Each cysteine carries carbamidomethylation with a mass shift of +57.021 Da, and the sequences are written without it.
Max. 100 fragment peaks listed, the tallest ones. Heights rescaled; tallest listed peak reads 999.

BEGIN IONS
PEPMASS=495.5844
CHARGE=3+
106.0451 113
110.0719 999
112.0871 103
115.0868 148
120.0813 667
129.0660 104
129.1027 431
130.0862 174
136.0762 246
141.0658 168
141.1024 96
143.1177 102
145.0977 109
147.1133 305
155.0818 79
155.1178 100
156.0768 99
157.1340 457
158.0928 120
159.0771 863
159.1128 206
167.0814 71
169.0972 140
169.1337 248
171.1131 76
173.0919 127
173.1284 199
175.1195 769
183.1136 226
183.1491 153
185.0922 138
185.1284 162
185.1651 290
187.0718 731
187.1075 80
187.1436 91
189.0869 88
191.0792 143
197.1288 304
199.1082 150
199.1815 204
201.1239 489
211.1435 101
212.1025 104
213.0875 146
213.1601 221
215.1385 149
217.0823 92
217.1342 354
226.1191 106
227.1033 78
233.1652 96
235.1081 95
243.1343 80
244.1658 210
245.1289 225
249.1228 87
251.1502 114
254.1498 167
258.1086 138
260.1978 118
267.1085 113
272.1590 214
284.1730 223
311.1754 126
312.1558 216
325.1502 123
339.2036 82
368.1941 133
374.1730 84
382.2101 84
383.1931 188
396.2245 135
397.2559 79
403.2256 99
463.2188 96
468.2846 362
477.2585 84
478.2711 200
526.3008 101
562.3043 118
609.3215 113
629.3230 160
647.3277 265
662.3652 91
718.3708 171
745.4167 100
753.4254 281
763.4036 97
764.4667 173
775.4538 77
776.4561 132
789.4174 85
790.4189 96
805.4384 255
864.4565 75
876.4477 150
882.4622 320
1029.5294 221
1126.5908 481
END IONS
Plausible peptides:
  DAATPFEGAVELHK | confident, 99%
Mods: none; Monoisotopic mass: 1483.7307 Da; Mass error: +0.4 ppm; Explained intensity: 32%; Backbone bonds with an ion: 10 of 13; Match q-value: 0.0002; Protein's organism: Streptomyces rimosus; Neutral mass: 1483.731 Da; Stretches of unproven order: D1-A2, G8-V10
Fragment annotation:
imm. H 110.0719
imm. F 120.0813
y1-H2O 129.1027
y1-NH3 130.0862
y1 147.1133
a2 159.0771
b2 187.0718
b3 258.1086
y2 284.1730
int PFE 374.1730
y3 397.2559
y4 526.3008
y7 753.4254
y8-H2O 864.4565
y8 882.4622
y9 1029.5294
y10 1126.5908

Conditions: Species of origin: Streptomyces rimosus subsp. rimosus. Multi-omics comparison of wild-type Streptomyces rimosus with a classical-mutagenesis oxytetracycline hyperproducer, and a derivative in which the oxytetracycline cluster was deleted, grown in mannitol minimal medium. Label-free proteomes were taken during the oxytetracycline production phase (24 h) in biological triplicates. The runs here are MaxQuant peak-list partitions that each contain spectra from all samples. Conditions of this sample: material: cells. Cleaved with trypsin. Spectrometer: Q Exactive HF. Peaks come from MaxQuant's processed lists, in which most multiply charged fragments are given as 1+.